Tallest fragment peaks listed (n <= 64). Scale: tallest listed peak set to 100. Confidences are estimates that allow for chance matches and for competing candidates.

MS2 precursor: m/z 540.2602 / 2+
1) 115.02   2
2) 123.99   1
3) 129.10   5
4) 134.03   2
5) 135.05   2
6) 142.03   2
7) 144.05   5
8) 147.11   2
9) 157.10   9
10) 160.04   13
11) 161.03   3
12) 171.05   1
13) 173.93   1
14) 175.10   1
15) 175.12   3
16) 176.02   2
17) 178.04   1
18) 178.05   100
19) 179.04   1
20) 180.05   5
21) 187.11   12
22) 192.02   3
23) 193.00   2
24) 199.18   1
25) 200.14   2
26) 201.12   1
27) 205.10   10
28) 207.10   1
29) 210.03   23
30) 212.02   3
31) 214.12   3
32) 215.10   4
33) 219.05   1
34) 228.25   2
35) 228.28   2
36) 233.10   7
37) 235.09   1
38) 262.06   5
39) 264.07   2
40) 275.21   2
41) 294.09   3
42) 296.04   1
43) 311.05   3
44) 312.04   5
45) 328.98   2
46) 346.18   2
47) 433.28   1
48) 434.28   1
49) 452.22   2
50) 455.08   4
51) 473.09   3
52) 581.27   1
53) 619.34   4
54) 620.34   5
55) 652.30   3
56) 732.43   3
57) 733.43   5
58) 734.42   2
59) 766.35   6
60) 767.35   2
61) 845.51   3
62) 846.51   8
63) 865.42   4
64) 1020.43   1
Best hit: DVVNAEYNR [good, 90%]
Modifications: none
Molecular formula: C45H70N14O17
Monoisotopic mass: 1078.5043 Da
Bonds covered: 6 of 8
Precursor neutral mass: 1078.506 Da
Order not shown by the fragments: D1-V2, Y7-N8
Identified fragments: y1 = 175.12 | a2 = 187.11 | b2 = 215.10 | y3 = 452.22 | y4 = 581.27 | y5 = 652.30 | y6 = 766.35 | y7 = 865.42
Probable co-eluting peptide: TMLLGESAKK (2+, m/z 539.30): y1 = 147.11 | b2 = 233.10 | y2 = 275.21 | b3 = 346.18 | y4 = 433.28 | y6 = 619.34 | y7 = 732.43

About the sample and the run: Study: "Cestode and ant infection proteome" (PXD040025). Source organism: Temnothorax nylanderi. The sample was digested using trypsin. Spectra were acquired by HCD fragmentation; the instrument was Q Exactive HF.